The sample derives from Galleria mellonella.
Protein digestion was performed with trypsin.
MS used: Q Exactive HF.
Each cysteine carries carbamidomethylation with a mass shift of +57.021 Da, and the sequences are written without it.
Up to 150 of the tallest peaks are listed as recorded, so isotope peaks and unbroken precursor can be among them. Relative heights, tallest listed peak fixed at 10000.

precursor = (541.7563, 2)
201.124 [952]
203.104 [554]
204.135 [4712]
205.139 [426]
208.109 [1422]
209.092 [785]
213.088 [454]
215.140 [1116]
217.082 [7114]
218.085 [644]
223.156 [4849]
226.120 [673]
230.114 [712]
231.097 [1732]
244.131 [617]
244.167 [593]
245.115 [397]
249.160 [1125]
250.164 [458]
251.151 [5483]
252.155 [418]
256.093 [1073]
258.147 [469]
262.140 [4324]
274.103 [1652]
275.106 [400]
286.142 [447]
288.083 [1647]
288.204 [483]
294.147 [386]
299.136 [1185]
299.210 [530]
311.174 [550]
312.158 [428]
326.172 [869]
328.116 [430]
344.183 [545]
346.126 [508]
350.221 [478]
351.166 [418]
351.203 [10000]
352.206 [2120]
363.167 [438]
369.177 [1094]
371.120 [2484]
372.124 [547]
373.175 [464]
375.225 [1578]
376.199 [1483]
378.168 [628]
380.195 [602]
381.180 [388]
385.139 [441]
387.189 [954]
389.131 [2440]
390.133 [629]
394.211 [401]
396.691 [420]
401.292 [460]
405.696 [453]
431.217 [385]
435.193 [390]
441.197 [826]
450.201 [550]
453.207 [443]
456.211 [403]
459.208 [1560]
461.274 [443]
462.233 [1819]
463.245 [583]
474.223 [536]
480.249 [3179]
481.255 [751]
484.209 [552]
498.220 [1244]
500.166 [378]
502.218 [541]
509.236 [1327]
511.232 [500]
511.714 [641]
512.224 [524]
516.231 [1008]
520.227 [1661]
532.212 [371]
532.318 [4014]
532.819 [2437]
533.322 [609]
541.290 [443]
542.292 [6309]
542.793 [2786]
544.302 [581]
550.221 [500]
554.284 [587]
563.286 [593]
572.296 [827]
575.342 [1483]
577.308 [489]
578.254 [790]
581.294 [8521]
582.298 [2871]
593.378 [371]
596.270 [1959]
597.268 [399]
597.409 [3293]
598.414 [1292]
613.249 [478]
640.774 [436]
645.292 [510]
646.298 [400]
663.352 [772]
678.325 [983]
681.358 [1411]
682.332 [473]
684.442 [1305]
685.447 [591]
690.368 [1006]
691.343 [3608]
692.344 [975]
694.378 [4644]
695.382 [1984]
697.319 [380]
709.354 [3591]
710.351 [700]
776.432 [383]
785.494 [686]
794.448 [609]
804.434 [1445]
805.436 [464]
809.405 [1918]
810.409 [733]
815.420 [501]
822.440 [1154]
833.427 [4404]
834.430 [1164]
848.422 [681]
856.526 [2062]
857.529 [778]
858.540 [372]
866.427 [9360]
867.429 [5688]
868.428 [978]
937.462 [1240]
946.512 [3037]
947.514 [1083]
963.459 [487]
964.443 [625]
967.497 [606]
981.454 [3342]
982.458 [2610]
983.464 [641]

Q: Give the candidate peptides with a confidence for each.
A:
* TDGDITEFGK	0.99

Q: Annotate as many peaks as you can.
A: 204.135 y2 | 351.203 y3 | 480.249 y4 | 581.294 y5 | 694.378 y6 | 809.405 y7 | 866.427 y8 | 981.454 y9 | 217.082 b2 | 274.103 b3 | 389.131 b4 | 502.218 b5 | 462.233 y4-H2O | 563.286 y5-H2O | 396.691 y7-NH3++ | 848.422 y8-H2O | 256.093 b3-H2O | 371.120 b4-H2O | 484.209 b5-H2O | 474.223 a5 | 203.104 int. TE-CO | 213.088 int. TE-H2O | 215.140 int. IT | 231.097 int. TE | 286.142 int. GDI | 288.083 int. DGD | 326.172 int. ITE-H2O | 344.183 int. ITE | 378.168 int. TEF | 387.189 int. GDIT | 459.208 int. DITE | 205.139 y2 isotope | 218.085 b2 isotope | 275.106 b3 isotope | 352.206 y3 isotope | 372.124 b4-H2O isotope | 390.133 b4 isotope | 481.255 y4 isotope | 582.298 y5 isotope | 695.382 y6 isotope | 810.409 y7 isotope | 867.429 y8 isotope | 868.428 y8 2nd isotope | 982.458 y9 isotope | 983.464 y9 2nd isotope

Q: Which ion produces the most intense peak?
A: The ion y3 gives the peak at m/z 351.203; it corresponds to the last 3 residues (FGK), charge 1+.

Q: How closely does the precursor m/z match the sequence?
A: Since the calculated m/z is 541.7537, the error works out to +4.9 ppm.

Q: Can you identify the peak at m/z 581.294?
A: m/z 581.294 is identified as y5, representing the last 5 residues (TEFGK), charge 1+.